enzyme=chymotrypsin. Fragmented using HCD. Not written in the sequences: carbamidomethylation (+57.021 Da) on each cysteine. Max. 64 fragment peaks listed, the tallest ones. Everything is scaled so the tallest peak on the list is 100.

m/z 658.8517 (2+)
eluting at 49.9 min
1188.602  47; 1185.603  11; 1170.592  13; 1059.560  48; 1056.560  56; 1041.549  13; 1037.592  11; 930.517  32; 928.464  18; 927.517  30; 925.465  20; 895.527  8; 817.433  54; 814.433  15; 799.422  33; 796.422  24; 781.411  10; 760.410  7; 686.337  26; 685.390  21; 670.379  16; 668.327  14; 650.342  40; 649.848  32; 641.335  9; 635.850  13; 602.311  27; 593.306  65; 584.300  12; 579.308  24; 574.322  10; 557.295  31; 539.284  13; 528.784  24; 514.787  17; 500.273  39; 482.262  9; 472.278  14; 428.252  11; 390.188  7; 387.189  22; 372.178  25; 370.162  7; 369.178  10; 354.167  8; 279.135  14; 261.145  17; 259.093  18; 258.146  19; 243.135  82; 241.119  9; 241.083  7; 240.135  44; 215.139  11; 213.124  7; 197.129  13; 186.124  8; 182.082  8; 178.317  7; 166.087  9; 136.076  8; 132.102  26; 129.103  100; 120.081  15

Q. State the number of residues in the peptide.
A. 11 amino acid residues.

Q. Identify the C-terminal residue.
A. L/I = leucine or isoleucine.

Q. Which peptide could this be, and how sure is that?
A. KEEIGKELEEL (very strong)

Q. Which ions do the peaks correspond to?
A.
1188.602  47 y10; 1185.603  11 b10; 1170.592  13 y10-H2O; 1059.560  48 y9; 1056.560  56 b9; 1041.549  13 y9-H2O; 1037.592  11 none; 930.517  32 y8; 928.464  18 none; 927.517  30 b8; 925.465  20 none; 895.527  8 none; 817.433  54 y7; 814.433  15 b7; 799.422  33 y7-H2O; 796.422  24 b7-H2O; 781.411  10 none; 760.410  7 y6; 686.337  26 none; 685.390  21 b6; 670.379  16 none; 668.327  14 none; 650.342  40 p-NH3^2; 649.848  32 p-H2O^2; 641.335  9 none; 635.850  13 none; 602.311  27 none; 593.306  65 b10^2; 584.300  12 b10-H2O^2; 579.308  24 none; 574.322  10 none; 557.295  31 b5; 539.284  13 b5-H2O; 528.784  24 b9^2; 514.787  17 none; 500.273  39 b4; 482.262  9 b4-H2O; 472.278  14 a4; 428.252  11 internal EIGK; 390.188  7 y3; 387.189  22 b3; 372.178  25 y3-H2O; 370.162  7 b3-NH3; 369.178  10 b3-H2O; 354.167  8 none; 279.135  14 none; 261.145  17 y2; 259.093  18 internal EE; 258.146  19 b2; 243.135  82 y2-H2O; 241.119  9 b2-NH3; 241.083  7 internal EE-H2O; 240.135  44 b2-H2O; 215.139  11 none; 213.124  7 none; 197.129  13 none; 186.124  8 internal GK; 182.082  8 none; 178.317  7 none; 166.087  9 none; 136.076  8 none; 132.102  26 y1; 129.103  100 none; 120.081  15 none